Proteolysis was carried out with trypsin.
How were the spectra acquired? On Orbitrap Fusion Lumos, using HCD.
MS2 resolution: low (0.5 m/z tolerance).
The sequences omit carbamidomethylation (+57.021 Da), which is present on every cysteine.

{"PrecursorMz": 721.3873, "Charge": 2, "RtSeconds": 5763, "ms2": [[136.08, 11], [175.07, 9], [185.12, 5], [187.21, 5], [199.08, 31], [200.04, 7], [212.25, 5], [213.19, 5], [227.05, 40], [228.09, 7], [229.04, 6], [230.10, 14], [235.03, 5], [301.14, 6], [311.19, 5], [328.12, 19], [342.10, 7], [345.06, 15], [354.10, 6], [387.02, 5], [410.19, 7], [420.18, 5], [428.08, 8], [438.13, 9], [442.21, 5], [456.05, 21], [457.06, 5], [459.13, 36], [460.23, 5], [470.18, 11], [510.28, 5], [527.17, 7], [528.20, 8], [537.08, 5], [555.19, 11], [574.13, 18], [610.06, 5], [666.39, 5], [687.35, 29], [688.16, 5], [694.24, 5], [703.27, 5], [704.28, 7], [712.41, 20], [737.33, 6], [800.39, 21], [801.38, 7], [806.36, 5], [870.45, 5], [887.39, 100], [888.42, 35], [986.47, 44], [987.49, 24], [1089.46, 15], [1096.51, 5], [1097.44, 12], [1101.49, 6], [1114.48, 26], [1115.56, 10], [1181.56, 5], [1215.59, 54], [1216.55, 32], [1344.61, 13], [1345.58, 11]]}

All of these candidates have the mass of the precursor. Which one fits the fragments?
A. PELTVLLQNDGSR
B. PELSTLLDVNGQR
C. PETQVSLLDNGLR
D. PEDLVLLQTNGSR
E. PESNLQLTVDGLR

Choice C, PETQVSLLDNGLR.

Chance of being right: 0.99
Assignments:
175.07 y1
345.06 y3
459.13 y4
574.13 y5
687.35 y6
800.39 y7
887.39 y8
986.47 y9
1114.48 y10
1215.59 y11
1344.61 y12
227.05 b2
456.05 b4
555.19 b5
1097.44 b10
442.21 y4-NH3
870.45 y8-NH3
1096.51 y10-H2O
438.13 b4-H2O
537.08 b5-H2O
737.33 b7-H2O
199.08 a2
428.08 a4
527.17 a5
328.12 b3 or y3-NH3
712.41 precursor-H2O++
457.06 b4 isotope
460.23 y4 isotope
688.16 y6 isotope
801.38 y7 isotope
888.42 y8 isotope
987.49 y9 isotope
1115.56 y10 isotope
1216.55 y11 isotope
1345.58 y12 isotope